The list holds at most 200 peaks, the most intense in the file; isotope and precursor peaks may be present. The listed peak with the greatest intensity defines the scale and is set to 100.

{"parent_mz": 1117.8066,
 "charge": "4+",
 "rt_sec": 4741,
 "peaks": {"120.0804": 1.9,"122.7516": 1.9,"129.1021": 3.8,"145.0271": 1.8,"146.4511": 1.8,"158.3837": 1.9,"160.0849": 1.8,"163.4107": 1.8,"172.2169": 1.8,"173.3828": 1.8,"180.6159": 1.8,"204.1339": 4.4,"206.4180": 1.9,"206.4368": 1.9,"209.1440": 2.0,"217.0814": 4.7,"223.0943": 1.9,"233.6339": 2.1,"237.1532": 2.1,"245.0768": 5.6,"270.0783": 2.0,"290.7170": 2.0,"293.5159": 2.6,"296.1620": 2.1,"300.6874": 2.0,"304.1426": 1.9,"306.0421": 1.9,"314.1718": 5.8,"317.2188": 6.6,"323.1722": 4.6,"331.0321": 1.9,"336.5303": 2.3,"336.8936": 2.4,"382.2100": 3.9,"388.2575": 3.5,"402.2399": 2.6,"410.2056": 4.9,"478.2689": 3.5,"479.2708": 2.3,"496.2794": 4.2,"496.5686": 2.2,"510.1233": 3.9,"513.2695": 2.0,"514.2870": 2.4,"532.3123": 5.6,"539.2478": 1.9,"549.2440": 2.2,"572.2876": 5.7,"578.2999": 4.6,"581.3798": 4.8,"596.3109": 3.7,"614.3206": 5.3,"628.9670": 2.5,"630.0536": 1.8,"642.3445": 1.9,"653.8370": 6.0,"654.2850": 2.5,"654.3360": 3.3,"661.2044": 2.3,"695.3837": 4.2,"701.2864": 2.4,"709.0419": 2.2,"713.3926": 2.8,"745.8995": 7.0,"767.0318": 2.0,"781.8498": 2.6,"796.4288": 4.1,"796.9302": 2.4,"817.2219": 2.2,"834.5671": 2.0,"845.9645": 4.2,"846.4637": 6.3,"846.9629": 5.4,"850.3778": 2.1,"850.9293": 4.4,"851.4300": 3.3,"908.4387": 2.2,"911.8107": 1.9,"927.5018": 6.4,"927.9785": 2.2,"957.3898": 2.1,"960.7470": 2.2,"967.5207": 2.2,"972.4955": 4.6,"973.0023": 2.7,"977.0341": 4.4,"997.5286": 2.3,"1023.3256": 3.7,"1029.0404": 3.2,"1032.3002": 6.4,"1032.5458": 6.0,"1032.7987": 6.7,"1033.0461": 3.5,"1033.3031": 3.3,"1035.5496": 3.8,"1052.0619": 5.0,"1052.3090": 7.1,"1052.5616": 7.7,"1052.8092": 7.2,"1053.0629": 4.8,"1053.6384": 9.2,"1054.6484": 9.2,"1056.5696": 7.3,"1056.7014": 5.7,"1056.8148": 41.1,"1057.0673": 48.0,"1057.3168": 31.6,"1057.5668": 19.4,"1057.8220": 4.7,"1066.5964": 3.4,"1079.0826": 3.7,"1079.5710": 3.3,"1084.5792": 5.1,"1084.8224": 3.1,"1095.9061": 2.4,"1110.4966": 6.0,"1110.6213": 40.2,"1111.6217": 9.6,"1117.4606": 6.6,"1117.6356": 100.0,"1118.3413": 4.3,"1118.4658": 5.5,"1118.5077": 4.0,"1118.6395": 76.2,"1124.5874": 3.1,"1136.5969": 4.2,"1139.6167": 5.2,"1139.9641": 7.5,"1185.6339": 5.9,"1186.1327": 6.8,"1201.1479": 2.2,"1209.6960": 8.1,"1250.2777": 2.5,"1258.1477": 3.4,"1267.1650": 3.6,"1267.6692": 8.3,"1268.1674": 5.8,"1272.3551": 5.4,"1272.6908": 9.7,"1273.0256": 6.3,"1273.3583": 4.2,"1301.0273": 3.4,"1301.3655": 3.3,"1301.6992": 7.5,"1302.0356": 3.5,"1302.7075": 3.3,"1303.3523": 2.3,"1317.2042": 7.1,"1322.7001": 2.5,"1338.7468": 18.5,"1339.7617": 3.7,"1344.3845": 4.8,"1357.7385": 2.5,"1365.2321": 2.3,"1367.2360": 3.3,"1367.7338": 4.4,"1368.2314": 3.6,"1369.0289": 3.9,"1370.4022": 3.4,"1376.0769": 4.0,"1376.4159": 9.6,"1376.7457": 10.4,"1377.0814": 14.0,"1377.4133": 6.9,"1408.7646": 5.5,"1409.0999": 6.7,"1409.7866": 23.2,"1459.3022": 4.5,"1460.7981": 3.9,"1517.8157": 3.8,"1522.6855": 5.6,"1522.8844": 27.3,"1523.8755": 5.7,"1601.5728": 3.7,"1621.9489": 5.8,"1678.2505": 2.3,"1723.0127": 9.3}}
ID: DEPPQSPWDRVKDLATVYVDVLKDSGRDYVSQFEGSALGK selected as M+1
Estimated probability: 0.55
Annotated peaks: {"120.0804": "imm. F", "129.1021": "y1-H2O+", "204.1339": "y2+", "217.0814": "a2+", "245.0768": "b2+", "317.2188": "y3+", "388.2575": "y4+", "532.3123": "y6+", "549.2440": "b5-H2O+", "654.2850": "b6+", "850.9293": "y16++", "851.4300": "y16++ isotope", "908.4387": "y17++", "911.8107": "y25+++", "972.4955": "y18++", "973.0023": "y18++ isotope", "1029.0404": "y19++", "1258.1477": "y23-H2O++", "1267.1650": "y23++", "1267.6692": "y23++ isotope", "1268.1674": "y23++ 2nd isotope", "1301.0273": "y35+++", "1301.3655": "y35+++ isotope", "1301.6992": "y35+++ 2nd isotope", "1302.0356": "y35+++ 3rd isotope"}

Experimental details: The sample under study is from Homo sapiens. Recorded for this sample: clinical group: histologically normal; time: fetal; material: gut; extract: basic reversed-phase peptide fractionation; method: basic reversed-phase fractionation, LTQ Orbitrap Elite; fraction: 02. Precursor fragmentation: HCD.